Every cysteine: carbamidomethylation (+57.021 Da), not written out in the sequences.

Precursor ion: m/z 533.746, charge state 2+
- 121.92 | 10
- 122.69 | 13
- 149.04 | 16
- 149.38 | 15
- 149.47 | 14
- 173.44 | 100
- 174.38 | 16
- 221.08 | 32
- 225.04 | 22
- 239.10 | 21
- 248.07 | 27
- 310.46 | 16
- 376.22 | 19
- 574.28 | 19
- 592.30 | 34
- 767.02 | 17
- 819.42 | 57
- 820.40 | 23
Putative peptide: SCNLTDTQK
Estimated probability: 90%
Also possible: none found
Modifications: only the fixed ones
Bond coverage: 3 of 8
Taxon: Mus musculus
Fragment annotation:
248.07	b2
376.22	y3
574.28	y5-18
592.30	y5
819.42	y7

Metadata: Organism of origin: Mus musculus. Sample conditions: material: testis lysate; treatment: SLX/SLXL1 antibody immunoprecipitation. Proteolysis: trypsin. Peptides were fragmented with HCD.